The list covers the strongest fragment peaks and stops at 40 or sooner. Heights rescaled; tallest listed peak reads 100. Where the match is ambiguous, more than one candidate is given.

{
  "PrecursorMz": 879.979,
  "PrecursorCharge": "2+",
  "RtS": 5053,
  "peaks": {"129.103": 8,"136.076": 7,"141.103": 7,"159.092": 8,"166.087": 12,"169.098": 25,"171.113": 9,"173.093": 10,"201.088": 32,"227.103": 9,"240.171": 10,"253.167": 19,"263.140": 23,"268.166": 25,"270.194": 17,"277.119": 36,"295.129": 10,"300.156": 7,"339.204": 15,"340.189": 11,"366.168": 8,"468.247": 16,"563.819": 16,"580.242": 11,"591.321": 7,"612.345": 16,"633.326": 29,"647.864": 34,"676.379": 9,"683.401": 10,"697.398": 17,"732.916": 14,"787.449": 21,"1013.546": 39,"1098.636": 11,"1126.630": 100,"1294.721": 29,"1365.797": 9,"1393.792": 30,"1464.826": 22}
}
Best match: IRPGYLSPELPAVAEF
Probability correct: 99%
Close rivals: none close
Elemental formula: C83H127N19O23 | Calculated monoisotopic mass: 1757.9352 Da | Backbone bonds with an ion: 9 of 15 | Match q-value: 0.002 | Order not shown by the fragments: I1-R2, P3-S7, P8-E9
Matched peaks: imm(Y) = 136.076 | int PA-28 = 141.103 | y1 = 166.087 | int PA = 169.098 | int AV = 171.113 | int AE-28 = 173.093 | int AE = 201.088 | int PE = 227.103 | b2-17 = 253.167 | int PAV = 268.166 | b2 = 270.194 | y2-18 = 277.119 | y2 = 295.129 | int VAE = 300.156 | int PAVA = 339.204 | int PEL = 340.189 | y3 = 366.168 | int PAVAE = 468.247 | b10^2 = 563.819 | b11^2 = 612.345 | y6 = 633.326 | b12^2 = 647.864 | b13^2 = 697.398 | b14^2 = 732.916 | b7 = 787.449 | b9 = 1013.546 | a10 = 1098.636 | b10 = 1126.630 | b12 = 1294.721 | a13 = 1365.797 | b13 = 1393.792 | b14 = 1464.826

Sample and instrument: The proteins had been digested by trypsin. These are HCD spectra acquired on Q Exactive.